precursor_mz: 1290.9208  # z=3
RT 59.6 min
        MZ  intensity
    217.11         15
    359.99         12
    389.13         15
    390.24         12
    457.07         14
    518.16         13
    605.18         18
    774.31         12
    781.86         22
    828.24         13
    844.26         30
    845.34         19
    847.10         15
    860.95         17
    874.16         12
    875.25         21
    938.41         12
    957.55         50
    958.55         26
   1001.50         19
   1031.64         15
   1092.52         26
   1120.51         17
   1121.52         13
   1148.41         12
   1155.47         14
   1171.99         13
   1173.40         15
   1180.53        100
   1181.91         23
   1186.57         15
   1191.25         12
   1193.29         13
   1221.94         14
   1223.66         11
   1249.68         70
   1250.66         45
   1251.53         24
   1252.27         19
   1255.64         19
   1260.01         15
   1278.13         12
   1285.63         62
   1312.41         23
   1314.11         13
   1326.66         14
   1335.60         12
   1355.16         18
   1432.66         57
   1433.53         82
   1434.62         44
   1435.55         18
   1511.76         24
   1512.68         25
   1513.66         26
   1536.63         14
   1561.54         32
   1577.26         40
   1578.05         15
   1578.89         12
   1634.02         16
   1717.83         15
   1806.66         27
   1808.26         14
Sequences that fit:
* RFEIIN(deam)AIYEPTEEEC(cam)EWKPDEEDEISEELK (0.85)
Formula: C169H252N38O64S
Calculated monoisotopic mass: 3869.7353 Da
Mass error: +1.4 ppm
Bond coverage: 13 of 30
Fragment matches:
1432.66  y12
1577.26  b25++
1806.66  b29++
1513.66  y24++
1512.68  b24++
605.18  y5
1634.02  b26++
217.11  b3++
389.13  y3
518.16  y4
359.99  y6++
1335.60  y11
938.41  y15++
874.16  y14++
774.31  b6

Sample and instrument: Organisms in this study: Homo sapiens and Human coronavirus OC43. Sample conditions: strain: HEK293; material: cells. The digest was prepared with trypsin. Mass spectrometer: Orbitrap Fusion Lumos. Fragmentation method: HCD. Fragment masses are of low resolution, good to about 0.5 m/z.